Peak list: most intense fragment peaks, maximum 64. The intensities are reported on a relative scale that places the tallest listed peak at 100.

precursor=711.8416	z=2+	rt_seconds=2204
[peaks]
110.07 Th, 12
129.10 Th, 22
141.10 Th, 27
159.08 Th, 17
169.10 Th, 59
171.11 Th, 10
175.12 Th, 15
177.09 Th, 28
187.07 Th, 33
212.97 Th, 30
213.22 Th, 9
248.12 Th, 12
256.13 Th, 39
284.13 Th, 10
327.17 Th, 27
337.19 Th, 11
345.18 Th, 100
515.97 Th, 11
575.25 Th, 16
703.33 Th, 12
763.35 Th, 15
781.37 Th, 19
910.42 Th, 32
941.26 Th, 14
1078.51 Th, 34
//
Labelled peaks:
- 177.09: y2
- 248.12: y3
- 345.18: y4
- 284.13: b3
- 781.37: b8
- 910.42: b9
- 1078.51: b11
- 159.08: y2-H2O
- 327.17: y4-H2O
- 763.35: b8-H2O
- 256.13: a3
- 703.33: prec-NH3²⁺
- 141.10: int. PA-CO
- 169.10: int. PA
- 171.11: int. AV
- 187.07: int. GE
- 337.19: int. PAPA
Putative IDs:
- EPGEPTAVEPAPASA, probability 0.90
Elemental formula: C61H95N15O24
Theoretical neutral mass: 1421.6674 Da
Matched intensity: 79%
Cleavages seen: 6 of 14
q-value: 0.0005
From protein: ATP-dependent Clp protease proteolytic subunit, mitochondrial (CLPP, Q2KHU4)
Protein positions: 258-272
Protein's organism: Bos taurus
Precursor neutral mass: 1421.669 Da
Order not fixed by the main ion series: E1-G3, E4-V8, P10-A11, S14-A15

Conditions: The sample material stems from Bos taurus. Conditions of this sample: strain: German Holstein; material: kidney cortex and medulla; medium: total mixed ration, 15% crude protein. The peptides come from proteins digested with trypsin. Instrument used: Q Exactive HF.